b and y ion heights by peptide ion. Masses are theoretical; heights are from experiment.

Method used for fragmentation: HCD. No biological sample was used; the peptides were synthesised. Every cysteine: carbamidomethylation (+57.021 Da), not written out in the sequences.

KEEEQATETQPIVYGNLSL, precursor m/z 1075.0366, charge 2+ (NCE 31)
- 132.102,1 y1
- 219.134,12 y2
- 258.145,2 b2
- 332.218,7 y3
- 387.187,4 b3
- 446.261,4 y4
- 503.282,8 y5
- 516.230,8 b4
- 523.735,1 b9^2
- 587.765,8 b10^2
- 636.291,14 b11^2
- 666.346,48 y6
- 692.833,12 b12^2
- 715.326,28 b6
- 742.367,19 b13^2
- 765.414,18 y7
- 816.373,23 b7
- 823.899,4 b14^2
- 852.410,6 b15^2
- 945.416,28 b8
- 965.973,30 b17^2
- 975.551,43 y9
- 1046.464,23 b9
- 1103.609,3 y10
- 1174.522,100 b10
- 1271.575,3 b11
- 1384.659,31 b12
- 1483.728,37 b13
- 1646.791,8 b14

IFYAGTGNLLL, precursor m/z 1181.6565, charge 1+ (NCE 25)
- 687.404,20 y7
- 758.441,20 y8
- 824.394,35 b8
- 921.504,11 y9
- 937.478,100 b9
- 1050.562,35 b10

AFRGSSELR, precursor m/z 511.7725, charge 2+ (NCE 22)
- 175.119,10 y1
- 288.203,100 y2
- 375.214,4 b3
- 519.267,6 b5
- 735.342,92 b7
- 848.426,13 b8

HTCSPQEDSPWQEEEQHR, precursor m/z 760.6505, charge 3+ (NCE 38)
- 175.119,62 y1
- 239.114,32 b2
- 312.178,22 y2
- 440.236,29 y3
- 486.177,64 b4
- 569.279,32 y4
- 619.781,15 y9^2
- 663.297,4 y10^2
- 698.322,51 y5
- 711.288,38 b6
- 827.364,100 y6
- 840.331,17 b7
- 897.888,6 y14^2
- 955.423,90 y7
- 1042.389,36 b9
- 1141.502,37 y8
- 1238.555,36 y9
- 1325.587,8 y10

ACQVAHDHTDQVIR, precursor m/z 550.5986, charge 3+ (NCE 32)
- 175.119,22 y1
- 232.075,56 b2
- 288.203,7 y2
- 360.134,20 b3
- 366.206,1 y6^2
- 387.271,9 y3
- 434.735,13 y7^2
- 459.202,7 b4
- 460.196,4 b8^2
- 492.249,14 y8^2
- 510.719,1 b9^2
- 515.330,46 y4
- 530.239,1 b5
- 560.778,68 y9^2
- 568.233,5 b10^2
- 596.297,100 y10^2
- 630.357,30 y5
- 632.262,5 b11^2
- 645.831,90 y11^2
- 709.860,55 y12^2
- 731.405,43 y6
- 782.325,3 b7
- 789.876,23 y13^2
- 868.464,54 y7
- 919.384,1 b8
- 983.490,45 y8
- 1120.549,12 y9
- 1191.587,11 y10

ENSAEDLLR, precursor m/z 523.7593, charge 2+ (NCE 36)
- 175.119,44 y1
- 244.093,9 b2
- 288.203,23 y2
- 331.125,3 b3
- 401.287,64 y3
- 516.314,74 y4
- 645.357,100 y5
- 716.394,45 y6
- 803.426,71 y7
- 917.469,5 y8

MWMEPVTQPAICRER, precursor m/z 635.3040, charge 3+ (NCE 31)
- 175.119,4 y1
- 318.127,31 b2
- 449.168,5 b3
- 451.237,3 y7^2
- 460.263,7 y3
- 515.267,2 y8^2
- 565.790,6 y9^2
- 615.325,4 y10^2
- 663.851,100 y11^2
- 728.372,33 y12^2
- 793.893,87 y13^2
- 886.932,15 y14^2
- 901.467,2 y7

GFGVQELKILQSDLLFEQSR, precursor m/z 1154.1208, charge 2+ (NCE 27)
- 175.119,8 y1
- 205.097,4 b2
- 262.119,8 b3
- 262.151,12 y2
- 361.187,10 b4
- 390.210,22 y3
- 489.246,7 b5
- 519.252,26 y4
- 618.288,22 b6
- 666.321,35 y5
- 731.372,50 b7
- 779.405,23 y6
- 788.938,6 y13^2
- 845.480,15 y14^2
- 859.467,25 b8
- 892.489,49 y7
- 910.002,6 y15^2
- 972.551,92 b9
- 974.031,22 y16^2
- 1007.516,14 y8
- 1023.565,5 y17^2
- 1052.076,21 y18^2
- 1085.635,53 b10
- 1094.548,54 y9
- 1125.610,6 y19^2
- 1213.694,23 b11
- 1222.606,63 y10
- 1300.726,5 b12
- 1335.690,100 y11
- 1415.753,20 b13
- 1448.774,72 y12
- 1576.869,42 y13
- 1689.953,17 y14
- 1788.990,5 b16
- 1818.996,8 y15
- 1947.055,3 y16

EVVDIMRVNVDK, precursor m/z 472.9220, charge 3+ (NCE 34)
- 147.113,56 y1
- 229.118,15 b2
- 262.140,37 y2
- 328.187,4 b3
- 361.208,6 y3
- 365.714,4 y6^2
- 431.234,26 y7^2
- 475.251,4 y4
- 487.776,53 y8^2
- 545.290,100 y9^2
- 574.320,6 y5
- 594.824,51 y10^2
- 644.358,2 y11^2
- 861.461,17 y7
- 974.545,7 y8
- 1089.572,10 y9